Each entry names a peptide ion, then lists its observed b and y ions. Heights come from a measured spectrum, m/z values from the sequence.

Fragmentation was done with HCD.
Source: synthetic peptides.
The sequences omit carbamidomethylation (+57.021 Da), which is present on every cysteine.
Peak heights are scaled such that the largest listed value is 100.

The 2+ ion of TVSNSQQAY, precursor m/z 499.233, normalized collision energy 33
182.081	100	y1
201.123	35	b2
253.118	21	y2
402.198	6	b4
489.230	14	b5
617.289	10	b6
710.310	4	y6
745.348	11	b7
816.385	4	b8

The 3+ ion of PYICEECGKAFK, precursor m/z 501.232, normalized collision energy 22
147.113	9	y1
261.123	43	b2
275.671	2	y5^2+
294.181	4	y2
355.686	12	y6^2+
365.218	4	y3
374.207	10	b3
420.208	8	y7^2+
484.729	4	y8^2+
534.238	7	b4
550.335	9	y5
564.744	47	y9^2+
604.757	7	b10^2+
621.286	100	y10^2+
663.281	8	b5
678.292	5	b11^2+
702.818	48	y11^2+
710.365	8	y6
792.323	5	b6
839.408	3	y7
968.451	3	y8
1128.481	2	y9

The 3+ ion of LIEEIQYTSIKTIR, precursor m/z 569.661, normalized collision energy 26
175.119	2	y1
227.175	16	b2
356.218	2	b3
389.251	3	y3
485.261	3	b4
491.290	5	y8^2+
517.346	2	y4
555.319	10	y9^2+
611.861	14	y10^2+
676.383	17	y11^2+
717.462	3	y6
740.904	100	y12^2+
797.446	14	y13^2+
818.509	7	y7
981.573	9	y8
1109.631	5	y9

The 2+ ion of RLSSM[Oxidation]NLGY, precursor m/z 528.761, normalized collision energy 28
182.081	66	y1
239.103	73	y2
270.192	4	b2
296.150	5	b5^2+
352.187	6	y3
353.171	38	b6^2+
357.224	5	b3
409.713	20	b7^2+
438.224	11	b8^2+
444.257	5	b4
591.292	26	b5
705.335	100	b6
818.419	60	b7
875.440	44	b8